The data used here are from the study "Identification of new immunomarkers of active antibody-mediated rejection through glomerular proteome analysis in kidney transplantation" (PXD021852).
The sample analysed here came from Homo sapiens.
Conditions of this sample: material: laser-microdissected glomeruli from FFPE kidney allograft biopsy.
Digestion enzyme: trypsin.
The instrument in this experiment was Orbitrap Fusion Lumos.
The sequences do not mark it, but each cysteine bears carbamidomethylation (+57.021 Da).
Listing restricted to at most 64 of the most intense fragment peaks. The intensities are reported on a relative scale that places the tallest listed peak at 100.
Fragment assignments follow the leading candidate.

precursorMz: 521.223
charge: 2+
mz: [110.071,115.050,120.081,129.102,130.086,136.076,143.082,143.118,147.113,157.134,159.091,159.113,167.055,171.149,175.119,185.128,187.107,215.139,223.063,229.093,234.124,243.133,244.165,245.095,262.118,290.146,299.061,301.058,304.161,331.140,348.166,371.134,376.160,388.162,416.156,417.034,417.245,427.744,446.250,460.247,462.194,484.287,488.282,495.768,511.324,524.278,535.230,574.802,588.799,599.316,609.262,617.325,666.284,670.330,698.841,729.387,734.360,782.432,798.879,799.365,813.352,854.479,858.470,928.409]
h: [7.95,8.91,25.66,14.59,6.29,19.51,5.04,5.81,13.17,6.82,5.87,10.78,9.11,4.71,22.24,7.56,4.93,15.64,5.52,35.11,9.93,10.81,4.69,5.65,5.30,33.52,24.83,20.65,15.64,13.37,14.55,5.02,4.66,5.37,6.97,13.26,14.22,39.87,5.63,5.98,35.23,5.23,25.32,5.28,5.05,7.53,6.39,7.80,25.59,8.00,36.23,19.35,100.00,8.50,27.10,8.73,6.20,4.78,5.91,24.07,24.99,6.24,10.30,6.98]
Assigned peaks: b2 115.05, imm F 120.08, y1 175.12, b3 229.09, int. GFG 262.12, y2 290.15, a4 348.17, b4 376.16, b5-NH3 416.16, y4 462.19, y5 609.26, y6 666.28, y7 813.35
Leading candidate: GGNFGFGDS[Formyl]R (prob. 90%)
Modified residues: formylation on S9 | Calculated mass: 1040.4312 Da | Bonds covered: 7 of 9 | From protein: Heterogeneous nuclear ribonucleoproteins A2/B1 (HNRNPA2B1, P22626) | Species: Homo sapiens | Neutral mass: 1040.431 Da | Order not shown by the fragments: G7-D8